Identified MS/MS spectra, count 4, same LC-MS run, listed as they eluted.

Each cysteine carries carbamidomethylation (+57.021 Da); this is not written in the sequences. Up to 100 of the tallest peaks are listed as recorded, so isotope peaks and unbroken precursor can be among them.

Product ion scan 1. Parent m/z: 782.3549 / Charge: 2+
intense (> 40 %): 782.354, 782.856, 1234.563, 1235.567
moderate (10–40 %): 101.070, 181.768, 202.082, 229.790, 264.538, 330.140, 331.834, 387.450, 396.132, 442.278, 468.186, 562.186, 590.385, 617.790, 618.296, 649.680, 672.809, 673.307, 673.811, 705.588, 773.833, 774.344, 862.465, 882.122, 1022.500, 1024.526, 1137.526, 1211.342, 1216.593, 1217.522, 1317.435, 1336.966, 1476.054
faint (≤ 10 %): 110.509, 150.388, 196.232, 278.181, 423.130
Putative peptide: SNQPDCLETRSEK
Probability: 0.90
Marked peaks:
- y10, 1234.563
- precursor++, 782.354
- precursor++ isotope, 782.856
- y10 isotope, 1235.567
- y10++, 617.790
- y11-NH3++, 673.307
- y8, 1022.500
- b3, 330.140
- y11-H2O++, 672.809
- b2, 202.082
- imm(Q), 101.070
- y11-NH3++ isotope, 673.811
- y9, 1137.526
- precursor-NH3++, 773.833
- y10++ isotope, 618.296
- y7, 862.465
- y10-NH3, 1217.522

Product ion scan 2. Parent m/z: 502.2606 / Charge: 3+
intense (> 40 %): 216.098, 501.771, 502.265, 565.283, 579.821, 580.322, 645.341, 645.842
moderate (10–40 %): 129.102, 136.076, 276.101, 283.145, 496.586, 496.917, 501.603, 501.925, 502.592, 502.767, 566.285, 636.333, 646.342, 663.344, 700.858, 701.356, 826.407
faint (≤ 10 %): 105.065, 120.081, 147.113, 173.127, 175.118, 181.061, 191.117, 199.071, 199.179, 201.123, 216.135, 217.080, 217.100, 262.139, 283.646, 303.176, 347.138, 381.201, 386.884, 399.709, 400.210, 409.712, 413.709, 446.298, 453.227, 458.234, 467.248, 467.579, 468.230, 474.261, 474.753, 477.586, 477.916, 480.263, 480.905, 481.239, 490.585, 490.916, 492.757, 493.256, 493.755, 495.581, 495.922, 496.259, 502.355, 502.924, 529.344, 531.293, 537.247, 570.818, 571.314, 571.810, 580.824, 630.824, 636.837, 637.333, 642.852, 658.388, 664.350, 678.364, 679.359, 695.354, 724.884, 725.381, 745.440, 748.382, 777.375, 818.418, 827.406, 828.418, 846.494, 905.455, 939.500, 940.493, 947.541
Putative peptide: SQMPNTTEKLLDK
Probability: 0.99
Marked peaks:
- y11++, 645.341
- y10++, 579.821
- y11++ isotope, 645.842
- y10++ isotope, 580.322
- b2, 216.098
- precursor-NH3+++, 496.586
- y12-NH3++, 700.858
- y1-H2O, 129.102
- y11++ 2nd isotope, 646.342
- y12-NH3++ isotope, 701.356
- precursor-NH3+++ isotope, 496.917
- y11-H2O++, 636.333
- y11-H2O++ isotope, 636.837
- y10-H2O++, 570.818
- y1, 147.113
- y10++ 2nd isotope, 580.824
- precursor-H2O+++, 496.259
- y9++, 531.293
- b2-NH3, 199.071
- y2, 262.139
- y10+++, 386.884
- y11-H2O++ 2nd isotope, 637.333
- y8, 947.541
- b3, 347.138
- y7, 846.494
- y6, 745.440
- b2 isotope, 217.100

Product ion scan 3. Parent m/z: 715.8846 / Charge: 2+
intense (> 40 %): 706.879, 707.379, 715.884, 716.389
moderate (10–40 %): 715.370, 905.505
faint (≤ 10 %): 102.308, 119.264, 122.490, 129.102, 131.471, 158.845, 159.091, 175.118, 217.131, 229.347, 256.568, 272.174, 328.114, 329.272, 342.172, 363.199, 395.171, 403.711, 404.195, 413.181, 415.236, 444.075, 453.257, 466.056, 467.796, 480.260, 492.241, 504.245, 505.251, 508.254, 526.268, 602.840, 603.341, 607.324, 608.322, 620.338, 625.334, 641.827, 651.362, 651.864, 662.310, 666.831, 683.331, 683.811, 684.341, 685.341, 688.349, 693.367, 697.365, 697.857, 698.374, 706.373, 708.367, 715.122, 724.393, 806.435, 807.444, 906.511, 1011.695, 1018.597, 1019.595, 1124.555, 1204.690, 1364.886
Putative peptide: EPWIVVSKETSR
Probability: 0.99
Marked peaks:
- precursor++ isotope, 716.389
- precursor++, 715.884
- precursor-H2O++, 706.879
- precursor-H2O++ isotope, 707.379
- y8, 905.505
- y7, 806.435
- b3-H2O, 395.171
- y10++, 602.840
- y8 isotope, 906.511
- b4-H2O, 508.254
- y10++ isotope, 603.341
- y11++ isotope, 651.864
- y11++, 651.362
- y9, 1018.597
- b5-H2O, 607.324
- y7 isotope, 807.444
- imm(W), 159.091
- b4, 526.268
- b3, 413.181
- y10, 1204.690
- y4, 492.241
- b5, 625.334
- y8++, 453.257
- y9 isotope, 1019.595
- y5, 620.338
- b6, 724.393
- y3, 363.199
- b5-H2O isotope, 608.322
- y1, 175.118

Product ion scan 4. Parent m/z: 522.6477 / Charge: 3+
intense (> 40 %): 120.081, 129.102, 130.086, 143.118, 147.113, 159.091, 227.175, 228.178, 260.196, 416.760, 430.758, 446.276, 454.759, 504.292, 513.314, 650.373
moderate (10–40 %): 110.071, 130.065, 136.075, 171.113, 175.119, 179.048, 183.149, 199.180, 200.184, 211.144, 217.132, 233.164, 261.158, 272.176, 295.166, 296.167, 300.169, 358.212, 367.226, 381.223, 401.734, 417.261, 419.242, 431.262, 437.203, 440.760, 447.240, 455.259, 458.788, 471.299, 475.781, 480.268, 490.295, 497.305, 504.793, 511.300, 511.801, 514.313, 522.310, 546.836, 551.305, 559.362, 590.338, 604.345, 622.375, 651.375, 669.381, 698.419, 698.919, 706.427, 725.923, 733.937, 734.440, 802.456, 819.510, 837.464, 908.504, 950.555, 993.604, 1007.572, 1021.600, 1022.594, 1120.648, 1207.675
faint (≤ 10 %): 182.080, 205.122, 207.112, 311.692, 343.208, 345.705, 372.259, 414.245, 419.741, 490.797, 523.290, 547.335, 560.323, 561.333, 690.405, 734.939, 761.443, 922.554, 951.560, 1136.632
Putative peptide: VASVRHPLFIWLK
Probability: 0.98
Marked peaks:
- imm(W), 159.091
- y1-H2O, 129.102
- y1, 147.113
- b6, 650.373
- b9++, 504.292
- b5, 513.314
- imm(F), 120.081
- y2, 260.196
- b8++, 430.758
- y1-NH3, 130.086
- y3, 446.276
- a2, 143.118
- PL-CO internal, 183.149
- y5, 706.427
- y12++, 733.937
- a6, 622.375
- b9++ isotope, 504.793
- y12++ isotope, 734.440
- b2, 171.113
- b6 isotope, 651.375
- IW-CO internal, 272.176
- y11++, 698.419
- b8++ isotope, 431.262
- PLF internal, 358.212
- PL internal, 211.144
- IW internal, 300.169
- imm(H), 110.071
- y7++, 458.788
- y11++ isotope, 698.919
- y4, 559.362
- FIW internal, 447.240
- b10, 1120.648
- LF internal, 261.158
- LF-CO internal, 233.164
- b9, 1007.572
- SVRH internal, 480.268
- PLFI internal, 471.299
- b5 isotope, 514.313
- y6, 819.510
- ASVR internal, 414.245
- y12++ 2nd isotope, 734.939
- SVR internal, 343.208
- LFIW internal, 560.323

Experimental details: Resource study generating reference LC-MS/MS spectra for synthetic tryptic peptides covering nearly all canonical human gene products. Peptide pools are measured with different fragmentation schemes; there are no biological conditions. Sample conditions: run type: standard. Note that fragmentation was by HCD. Material: synthetic peptides.